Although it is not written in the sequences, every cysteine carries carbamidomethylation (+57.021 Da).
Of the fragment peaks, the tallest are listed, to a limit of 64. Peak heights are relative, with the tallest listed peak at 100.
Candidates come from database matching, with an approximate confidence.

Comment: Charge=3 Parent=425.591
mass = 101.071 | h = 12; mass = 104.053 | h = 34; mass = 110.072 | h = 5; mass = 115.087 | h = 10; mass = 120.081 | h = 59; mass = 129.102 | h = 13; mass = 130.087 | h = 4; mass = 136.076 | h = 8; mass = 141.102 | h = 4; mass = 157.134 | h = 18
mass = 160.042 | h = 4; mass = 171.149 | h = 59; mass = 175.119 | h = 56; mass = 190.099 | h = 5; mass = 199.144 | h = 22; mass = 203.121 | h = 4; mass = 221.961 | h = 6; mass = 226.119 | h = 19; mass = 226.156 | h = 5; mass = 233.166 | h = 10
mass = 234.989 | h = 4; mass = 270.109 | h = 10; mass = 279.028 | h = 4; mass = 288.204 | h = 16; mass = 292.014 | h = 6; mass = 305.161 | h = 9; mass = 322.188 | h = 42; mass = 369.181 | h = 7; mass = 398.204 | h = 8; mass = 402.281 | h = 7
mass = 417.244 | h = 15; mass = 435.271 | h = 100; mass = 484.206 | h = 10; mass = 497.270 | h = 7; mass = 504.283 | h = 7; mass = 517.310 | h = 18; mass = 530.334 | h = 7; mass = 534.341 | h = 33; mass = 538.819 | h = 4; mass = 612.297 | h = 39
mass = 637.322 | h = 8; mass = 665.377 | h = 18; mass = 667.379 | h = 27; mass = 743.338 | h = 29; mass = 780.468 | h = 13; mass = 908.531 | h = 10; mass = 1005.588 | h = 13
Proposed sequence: VVAPQIHIELR (99%)
Mods: none
Molecular formula: C58H99N17O15
Calculated mass: 1273.7507 Da
Observed mass: 1273.751 Da
Stretches of unproven order: none
Peak assignments: 171.149 a2; 175.119 y1; 667.379 y5; 199.144 b2; 288.204 y2; 417.244 y3; 780.468 y6; 1005.588 y8; 101.071 immonium Q; 908.531 y7; 530.334 y4; 110.072 immonium H; 538.819 y9^2

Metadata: The protease here was trypsin. The instrument used was Orbitrap Fusion. Where isotope peaks gave a fragment's charge, it was converted to its singly charged m/z.